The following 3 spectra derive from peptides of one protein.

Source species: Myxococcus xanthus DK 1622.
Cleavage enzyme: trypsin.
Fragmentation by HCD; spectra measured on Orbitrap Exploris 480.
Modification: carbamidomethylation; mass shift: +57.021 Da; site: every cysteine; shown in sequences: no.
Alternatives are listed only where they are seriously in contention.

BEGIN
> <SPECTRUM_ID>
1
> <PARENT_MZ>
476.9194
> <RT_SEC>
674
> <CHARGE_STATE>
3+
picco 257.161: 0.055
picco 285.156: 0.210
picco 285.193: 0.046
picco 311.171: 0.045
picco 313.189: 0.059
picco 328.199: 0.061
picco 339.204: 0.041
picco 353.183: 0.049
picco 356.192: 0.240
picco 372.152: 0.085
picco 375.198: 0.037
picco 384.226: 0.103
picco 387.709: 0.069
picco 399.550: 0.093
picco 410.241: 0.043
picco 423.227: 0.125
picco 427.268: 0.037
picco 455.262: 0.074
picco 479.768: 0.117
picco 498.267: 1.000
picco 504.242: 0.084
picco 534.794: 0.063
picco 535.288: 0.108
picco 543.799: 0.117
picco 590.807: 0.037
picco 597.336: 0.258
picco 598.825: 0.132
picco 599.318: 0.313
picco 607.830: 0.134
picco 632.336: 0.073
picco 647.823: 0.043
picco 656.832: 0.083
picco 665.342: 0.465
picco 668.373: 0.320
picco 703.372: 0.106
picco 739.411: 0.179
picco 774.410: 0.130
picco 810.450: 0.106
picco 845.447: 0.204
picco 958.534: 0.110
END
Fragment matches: internal-QLA (313.189); internal-DQQ (372.152); y_3 (375.198); internal-QLAA (384.226); y_7^2 (387.709); y_8^2 (423.227); y_9^2 (479.768); y_4 (504.242); y_10-H2O^2 (534.794); y_10-NH3^2 (535.288); y_10^2 (543.799); y_11-H2O^2 (598.825); y_11-NH3^2 (599.318); y_11^2 (607.830); y_5 (632.336); y_12-NH3^2 (656.832); y_12^2 (665.342); y_6 (703.372); y_7 (774.410); y_8 (845.447); y_9 (958.534)
Peptide call: VDQQLAAAKEEAR
Probability: 0.99
Probably mixed in: AAAAAVPPER, charge 2, m/z 476.76; its peaks: b_4 (285.156); b_5 (356.192); b_6 (455.262); y_4 (498.267); y_5 (597.336); y_6 (668.373); y_7 (739.411); y_8 (810.450)

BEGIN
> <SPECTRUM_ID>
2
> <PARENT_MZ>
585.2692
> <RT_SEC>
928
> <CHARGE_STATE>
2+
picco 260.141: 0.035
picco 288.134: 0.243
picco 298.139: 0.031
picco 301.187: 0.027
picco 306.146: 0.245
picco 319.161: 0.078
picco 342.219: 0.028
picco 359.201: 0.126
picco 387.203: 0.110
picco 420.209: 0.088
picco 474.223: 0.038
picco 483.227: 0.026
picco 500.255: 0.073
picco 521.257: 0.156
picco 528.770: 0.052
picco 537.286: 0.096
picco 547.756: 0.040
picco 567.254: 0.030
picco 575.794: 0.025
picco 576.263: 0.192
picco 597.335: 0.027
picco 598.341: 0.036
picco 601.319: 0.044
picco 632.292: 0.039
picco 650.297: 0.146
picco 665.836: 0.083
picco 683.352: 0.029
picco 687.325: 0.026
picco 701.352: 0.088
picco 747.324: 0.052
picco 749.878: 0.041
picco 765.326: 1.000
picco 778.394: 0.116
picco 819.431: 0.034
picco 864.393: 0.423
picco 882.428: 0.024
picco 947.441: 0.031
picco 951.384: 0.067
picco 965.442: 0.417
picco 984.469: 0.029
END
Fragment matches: b_3-H2O (288.134); b_3 (306.146); y_3 (319.161); b_4-H2O (387.203); y_4 (420.209); y_9-H2O^2 (474.223); y_9^2 (483.227); y_5 (521.257); y_10-H2O^2 (547.756); parent-H2O^2 (576.263); y_6-H2O (632.292); y_6 (650.297); y_7 (765.326); y_8 (864.393); y_9 (965.442)
Peptide call: GFTVDETTDGK
Probability: 0.99

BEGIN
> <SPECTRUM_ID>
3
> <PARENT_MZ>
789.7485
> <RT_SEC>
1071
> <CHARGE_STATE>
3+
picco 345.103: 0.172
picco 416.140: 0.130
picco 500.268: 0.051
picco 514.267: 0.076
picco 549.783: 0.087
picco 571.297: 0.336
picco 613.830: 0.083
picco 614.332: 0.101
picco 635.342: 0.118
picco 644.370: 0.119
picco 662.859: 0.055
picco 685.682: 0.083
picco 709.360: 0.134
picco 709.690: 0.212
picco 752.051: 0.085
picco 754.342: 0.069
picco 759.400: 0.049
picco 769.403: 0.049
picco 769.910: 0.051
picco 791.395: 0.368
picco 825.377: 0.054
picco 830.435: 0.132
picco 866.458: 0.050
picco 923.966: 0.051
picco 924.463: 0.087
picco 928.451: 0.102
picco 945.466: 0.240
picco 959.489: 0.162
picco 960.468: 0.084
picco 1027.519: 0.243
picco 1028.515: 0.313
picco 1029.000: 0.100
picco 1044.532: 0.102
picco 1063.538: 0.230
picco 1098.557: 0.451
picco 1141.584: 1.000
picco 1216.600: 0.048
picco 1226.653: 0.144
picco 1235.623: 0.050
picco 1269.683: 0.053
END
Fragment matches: b_9^2 (514.267); b_10^2 (549.783); y_10^2 (571.297); b_11^2 (613.830); b_11^2 M+1 (614.332); y_11^2 (635.342); y_5 (644.370); y_18^3 (685.682); y_19^3 (709.360); y_19^3 M+1 (709.690); y_20^3 (752.051); y_6 (759.400); b_14^2 (769.403); b_14^2 M+1 (769.910); y_7 (830.435); y_15^2 (866.458); y_16^2 (923.966); y_16^2 M+1 (924.463); b_8 (928.451); y_8 (945.466); y_17^2 (959.489); b_9 (1027.519); b_9 M+1 (1028.515); y_9 (1044.532); y_19^2 (1063.538); b_10 (1098.557); y_10 (1141.584); b_11 (1226.653); y_11 (1269.683)
Peptide call: LKAHADEYVAKPVDADQLVER
Probability: 0.99

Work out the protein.
Response regulator FrzS (frzS, Q1D4U9).

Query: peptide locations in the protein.
GFTVDETTDGK (26-36), LKAHADEYVAKPVDADQLVER (95-115), VDQQLAAAKEEAR (412-424).

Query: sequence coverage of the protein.
Coverage: 45 of 562 residues, 8%.